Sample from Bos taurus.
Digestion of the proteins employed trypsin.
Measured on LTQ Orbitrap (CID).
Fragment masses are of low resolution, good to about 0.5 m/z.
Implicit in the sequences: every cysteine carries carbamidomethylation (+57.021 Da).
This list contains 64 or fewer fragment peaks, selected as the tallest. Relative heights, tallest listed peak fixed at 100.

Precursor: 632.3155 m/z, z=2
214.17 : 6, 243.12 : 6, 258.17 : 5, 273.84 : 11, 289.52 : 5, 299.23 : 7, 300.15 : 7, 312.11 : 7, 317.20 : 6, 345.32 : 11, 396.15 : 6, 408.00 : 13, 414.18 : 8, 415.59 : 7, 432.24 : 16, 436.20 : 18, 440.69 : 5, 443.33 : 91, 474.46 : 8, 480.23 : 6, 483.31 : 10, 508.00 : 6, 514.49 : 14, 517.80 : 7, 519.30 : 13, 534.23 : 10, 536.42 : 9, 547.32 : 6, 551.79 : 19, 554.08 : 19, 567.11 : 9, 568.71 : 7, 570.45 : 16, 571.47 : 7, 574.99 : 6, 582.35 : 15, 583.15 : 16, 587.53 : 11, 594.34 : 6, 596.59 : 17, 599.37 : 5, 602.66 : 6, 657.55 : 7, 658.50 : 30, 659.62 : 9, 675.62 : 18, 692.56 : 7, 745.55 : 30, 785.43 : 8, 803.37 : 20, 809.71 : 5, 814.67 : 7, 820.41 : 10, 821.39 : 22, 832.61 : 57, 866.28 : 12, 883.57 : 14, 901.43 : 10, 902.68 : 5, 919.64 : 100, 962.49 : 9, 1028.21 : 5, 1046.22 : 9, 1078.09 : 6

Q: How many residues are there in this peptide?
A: Number of residues: 14.

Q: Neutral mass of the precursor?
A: Result 1262.616 Da; calc: (m/z − 1.00728) × 2.

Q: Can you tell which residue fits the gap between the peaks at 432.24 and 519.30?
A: The gap comes to 87.06. The residue that fits is serine (S), residue mass 87.03.

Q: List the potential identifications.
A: SSGLSSSSQPAGAK, probability 99%

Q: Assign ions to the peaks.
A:
ion	m/z
y(10)	919.64
y(5)	443.33
y(9)	832.61
y(7)	658.50
y(8)	745.55
b(9)	821.39
b(9)-H2O	803.37
b(5)	432.24
b(6)	519.30
y(9)-H2O^2	408.00
b(4)	345.32
b(10)-NH3 or y(10)-H2O	901.43
y(7) M+1	659.62
b(5)-H2O	414.18
y(9)-H2O	814.67
b(3)-H2O	214.17
a(4)	317.20